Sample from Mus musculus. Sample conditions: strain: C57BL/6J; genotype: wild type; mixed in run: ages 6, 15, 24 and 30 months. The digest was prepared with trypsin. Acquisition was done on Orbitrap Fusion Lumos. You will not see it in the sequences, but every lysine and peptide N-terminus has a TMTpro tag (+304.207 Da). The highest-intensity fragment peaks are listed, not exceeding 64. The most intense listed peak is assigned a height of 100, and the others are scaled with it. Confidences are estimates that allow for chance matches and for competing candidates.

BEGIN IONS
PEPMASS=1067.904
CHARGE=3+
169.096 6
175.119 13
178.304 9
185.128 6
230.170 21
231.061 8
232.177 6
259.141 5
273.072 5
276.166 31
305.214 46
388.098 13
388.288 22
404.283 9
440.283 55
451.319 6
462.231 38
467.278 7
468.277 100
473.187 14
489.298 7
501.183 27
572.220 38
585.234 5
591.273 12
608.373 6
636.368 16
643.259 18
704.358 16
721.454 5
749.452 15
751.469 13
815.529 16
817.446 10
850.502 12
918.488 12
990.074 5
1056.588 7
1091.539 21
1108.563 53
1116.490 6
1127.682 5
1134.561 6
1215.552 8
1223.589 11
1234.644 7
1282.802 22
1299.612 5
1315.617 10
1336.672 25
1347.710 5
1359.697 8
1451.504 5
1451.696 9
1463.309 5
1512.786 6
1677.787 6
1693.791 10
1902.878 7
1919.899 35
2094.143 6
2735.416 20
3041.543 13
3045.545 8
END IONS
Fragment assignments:
ion	m/z
internal PA	169.096
y1	175.119
internal AL	185.128
y2-NH3	259.141
y2	276.166
cleaved tag	305.214
a1	440.283
y4	462.231
b1	468.277
y5	591.273
a3	608.373
b3	636.368
y6	704.358
a4	721.454
b4	749.452
internal PALTK	815.529
y7	817.446
b5	850.502
y8	918.488
y9-NH3	1091.539
y9	1108.563
y10	1223.589
b6	1282.802
y11	1336.672
y12	1451.696
y14	1693.791
y16-NH3	1902.878
y16	1919.899
b13	2094.143
Interpretation: YPALTKPENQDIDW(+3.99)TLLEGETR
Conf.: fairly confident
Modified residues: oxidation to kynurenine on W14
Formula: C130[13C]14H227N31[15N]4O46
Intensity explained: 63%
Cleavages seen: 17 of 21
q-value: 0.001
Neutral mass: 3200.690 Da